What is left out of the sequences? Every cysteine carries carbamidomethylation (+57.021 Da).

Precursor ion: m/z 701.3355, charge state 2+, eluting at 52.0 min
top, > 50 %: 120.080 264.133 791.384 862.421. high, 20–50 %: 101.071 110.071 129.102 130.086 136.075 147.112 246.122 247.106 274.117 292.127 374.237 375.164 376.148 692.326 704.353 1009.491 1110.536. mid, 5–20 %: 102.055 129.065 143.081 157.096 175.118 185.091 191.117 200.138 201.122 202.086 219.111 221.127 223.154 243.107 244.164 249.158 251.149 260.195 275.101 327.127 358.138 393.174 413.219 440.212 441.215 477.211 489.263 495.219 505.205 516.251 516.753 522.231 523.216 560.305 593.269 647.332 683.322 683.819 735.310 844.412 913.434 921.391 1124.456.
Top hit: QYTFASGSADNIK, 99%
Modified residues: none
Error: -0.5 ppm
Explained intensity: 69%
Bond coverage: 11 of 12
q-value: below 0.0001
From protein: Pleiotropic regulator 1 (PLRG1, A0A671XIP9)
Organism: Sparus aurata
Order not shown by the fragments: Q1-Y2
Annotation: a1 101.071 | immonium F 120.080 | y1-H2O 129.102 | y1-NH3 130.086 | immonium Y 136.075 | y1 147.112 | int. FA-CO 191.117 | int. FA 219.111 | y2 260.195 | a2 264.133 | b2-H2O 274.117 | b2-NH3 275.101 | b2 292.127 | y3 374.237 | b3-H2O 375.164 | b3-NH3 376.148 | b3 393.174 | y4 489.263 | b4-H2O 522.231 | b4-NH3 523.216 | y5 560.305 | b5-H2O 593.269 | y6 647.332 | parent-H2O^2+ 692.326 | y7 704.353 | y8 791.384 | y9-H2O 844.412 | y9 862.421 | y10 1009.491 | y11 1110.536 | b11-H2O 1124.456

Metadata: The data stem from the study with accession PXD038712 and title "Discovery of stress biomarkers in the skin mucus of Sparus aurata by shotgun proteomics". Sample origin: Sparus aurata. Experimental condition: material: skin mucus; treatment: hypoxia. Digestion enzyme: trypsin. MS/MS acquired on Q Exactive.